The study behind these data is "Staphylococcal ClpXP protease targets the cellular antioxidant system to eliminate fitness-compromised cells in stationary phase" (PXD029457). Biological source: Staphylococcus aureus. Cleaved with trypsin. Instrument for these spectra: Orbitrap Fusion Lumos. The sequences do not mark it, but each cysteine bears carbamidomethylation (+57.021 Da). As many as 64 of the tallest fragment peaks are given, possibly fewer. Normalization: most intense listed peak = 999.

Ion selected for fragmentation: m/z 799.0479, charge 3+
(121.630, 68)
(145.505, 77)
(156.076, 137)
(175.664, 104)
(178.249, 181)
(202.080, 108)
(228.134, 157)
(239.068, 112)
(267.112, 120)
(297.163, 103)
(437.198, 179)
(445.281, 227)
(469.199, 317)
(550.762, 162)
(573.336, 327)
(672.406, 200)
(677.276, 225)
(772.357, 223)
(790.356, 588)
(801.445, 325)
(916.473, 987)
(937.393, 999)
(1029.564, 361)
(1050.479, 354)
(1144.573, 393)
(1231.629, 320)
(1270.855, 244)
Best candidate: M(ox)FSHGTLM(ox)LNSDLDEVQNALK, probability 99%
Mods: oxidation on M1 and oxidation on M8
Elemental formula: C101H163N27O36S2
Monoisotopic mass: 2394.1195 Da
Precursor mass error: +1.0 ppm
Share of listed intensity explained: 82%
Bonds covered: 12 of 20
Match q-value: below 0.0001
Protein: Lipoate--protein ligase 1 (SAV1028, A0A0H3JR16)
Neutral mass: 2394.122 Da
Order taken from the database: M1-T6, N18-K21
Assignments: 202.080 = NS internal; 228.134 = LN internal; 267.112 = a2; 445.281 = y4; 469.199 = b8++; 573.336 = y5; 672.406 = y6; 677.276 = b6; 772.357 = b7-H2O; 790.356 = b7; 801.445 = y7; 916.473 = y8; 937.393 = b8; 1029.564 = y9; 1050.479 = b9; 1144.573 = y10; 1231.629 = y11